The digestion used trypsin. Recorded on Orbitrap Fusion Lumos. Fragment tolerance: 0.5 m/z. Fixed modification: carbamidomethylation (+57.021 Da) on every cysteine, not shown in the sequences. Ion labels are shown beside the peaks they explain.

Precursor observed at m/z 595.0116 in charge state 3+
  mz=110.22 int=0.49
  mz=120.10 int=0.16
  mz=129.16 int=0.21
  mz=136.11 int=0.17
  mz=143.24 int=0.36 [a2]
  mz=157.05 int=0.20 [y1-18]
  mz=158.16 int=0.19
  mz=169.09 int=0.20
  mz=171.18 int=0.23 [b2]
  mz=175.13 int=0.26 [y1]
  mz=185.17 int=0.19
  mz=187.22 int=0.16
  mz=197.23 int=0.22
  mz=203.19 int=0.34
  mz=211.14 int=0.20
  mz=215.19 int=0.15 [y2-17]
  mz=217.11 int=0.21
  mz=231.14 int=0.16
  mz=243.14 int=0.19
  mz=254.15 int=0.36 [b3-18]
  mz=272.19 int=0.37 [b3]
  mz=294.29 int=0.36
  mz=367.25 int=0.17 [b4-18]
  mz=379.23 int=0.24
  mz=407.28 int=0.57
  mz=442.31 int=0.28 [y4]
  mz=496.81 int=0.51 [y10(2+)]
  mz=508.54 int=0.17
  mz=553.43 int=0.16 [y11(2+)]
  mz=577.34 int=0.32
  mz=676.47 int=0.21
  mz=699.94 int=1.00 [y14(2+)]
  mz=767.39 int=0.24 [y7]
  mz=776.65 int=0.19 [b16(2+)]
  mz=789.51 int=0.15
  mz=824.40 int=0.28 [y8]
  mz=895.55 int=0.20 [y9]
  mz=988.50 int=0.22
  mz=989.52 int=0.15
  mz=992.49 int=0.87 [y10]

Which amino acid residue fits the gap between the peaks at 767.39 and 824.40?
Here the gap is 57.01, a match for glycine (G) with its residue mass of 57.02.

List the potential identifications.
GITLPPVIPAGPNNPLGR
Certainty: confident, 99%
Runners-up: none found